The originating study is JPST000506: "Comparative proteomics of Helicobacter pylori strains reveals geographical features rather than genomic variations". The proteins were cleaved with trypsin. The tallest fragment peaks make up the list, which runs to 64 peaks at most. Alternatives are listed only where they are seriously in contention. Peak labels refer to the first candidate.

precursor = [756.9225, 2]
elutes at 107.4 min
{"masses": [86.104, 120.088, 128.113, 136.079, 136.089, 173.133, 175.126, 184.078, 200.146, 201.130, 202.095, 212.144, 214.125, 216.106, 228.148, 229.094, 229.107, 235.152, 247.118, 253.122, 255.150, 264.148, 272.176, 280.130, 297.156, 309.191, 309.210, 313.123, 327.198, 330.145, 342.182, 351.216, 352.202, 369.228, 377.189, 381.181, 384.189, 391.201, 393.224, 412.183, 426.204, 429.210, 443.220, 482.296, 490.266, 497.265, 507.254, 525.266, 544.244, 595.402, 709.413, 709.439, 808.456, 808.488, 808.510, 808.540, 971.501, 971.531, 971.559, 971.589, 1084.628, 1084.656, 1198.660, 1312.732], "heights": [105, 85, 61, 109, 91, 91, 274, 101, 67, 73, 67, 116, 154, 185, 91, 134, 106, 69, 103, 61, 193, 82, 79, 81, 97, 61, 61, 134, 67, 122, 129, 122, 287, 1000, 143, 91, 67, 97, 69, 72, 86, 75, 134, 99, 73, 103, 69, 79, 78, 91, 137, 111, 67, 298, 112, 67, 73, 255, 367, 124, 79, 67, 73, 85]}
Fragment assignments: 272.176 = y2 | 369.228 = y3 | 482.296 = y4 | 595.402 = y5 | 709.439 = y6 | 808.510 = y7 | 971.559 = y8 | 1084.656 = y9 | 1198.660 = y10 | 1312.732 = y11 | 201.130 = b2 | 429.210 = b4 | 255.150 = y2-17 | 351.216 = y3-18 | 352.202 = y3-17 | 297.156 = b3-18 | 412.183 = b4-17 | 525.266 = b5-17 | 173.133 = a2 | 330.145 = int TNN | 342.182 = int NNL | 377.189 = int YVN | 391.201 = int NLY | 443.220 = int TNNL | 490.266 = int NLYV
Match: VTNNLYVNLLPPR - 0.65; VTNNIYVNLLPPR - 0.35
I/L variants: identical fragment masses.